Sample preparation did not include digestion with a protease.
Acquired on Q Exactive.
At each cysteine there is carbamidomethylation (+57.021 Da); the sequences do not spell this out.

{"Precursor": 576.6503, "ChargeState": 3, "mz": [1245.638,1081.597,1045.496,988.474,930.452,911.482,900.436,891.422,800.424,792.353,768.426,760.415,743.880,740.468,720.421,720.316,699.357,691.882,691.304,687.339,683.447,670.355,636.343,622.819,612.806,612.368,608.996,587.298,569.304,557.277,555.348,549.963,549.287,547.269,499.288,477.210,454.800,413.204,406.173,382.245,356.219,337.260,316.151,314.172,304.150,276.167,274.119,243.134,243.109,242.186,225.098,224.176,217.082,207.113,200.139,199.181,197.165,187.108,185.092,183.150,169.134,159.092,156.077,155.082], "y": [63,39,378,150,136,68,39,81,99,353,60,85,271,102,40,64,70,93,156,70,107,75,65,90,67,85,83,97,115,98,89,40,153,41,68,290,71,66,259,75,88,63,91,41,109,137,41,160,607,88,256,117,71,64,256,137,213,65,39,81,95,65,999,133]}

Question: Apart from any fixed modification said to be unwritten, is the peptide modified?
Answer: Negative.

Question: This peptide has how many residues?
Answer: Peptide length = 16 residues.

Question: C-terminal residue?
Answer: Histidine, symbol H.

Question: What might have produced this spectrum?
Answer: KLLEAKGPVTDVAYSH - 99%

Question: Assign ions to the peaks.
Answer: 156.077 = y1 +H; 243.109 = y2 +S; 406.173 = y3 +Y; 477.210 = y4 +A; 691.304 = y6 +DV; 792.353 = y7 +T; 891.422 = y8 +V; 988.474 = y9 +P; 1045.496 = y10 +G; 587.298 = y11²⁺ +K; 622.819 = y12²⁺ +A; 687.339 = y13²⁺ +E; 743.880 = y14²⁺ +L; 800.424 = y15²⁺ +L; 242.186 = b2 +KL; 555.348 = b5 +LEA; 683.447 = b6 +K; 740.468 = b7 +G; 225.098 = y2-H2O; 224.176 = b2-H2O; 337.260 = b3-H2O; 169.134 = b3-H2O²⁺; 155.082 = internal-GP; 200.139 = internal-AK; 217.082 = internal-TD; 243.134 = internal-LE; 314.172 = internal-LEA; 316.151 = internal-VTD; 356.219 = internal-LLE; 382.245 = internal-KGPV; 413.204 = internal-PVTD

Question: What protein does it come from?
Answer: WD repeat-containing protein 1 (Wdr1, O88342, Mus musculus), residues 484 to 499.

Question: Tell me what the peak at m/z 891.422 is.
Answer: m/z 891.422 corresponds to y8, i.e. the last 8 residues (VTDVAYSH), charge 1+.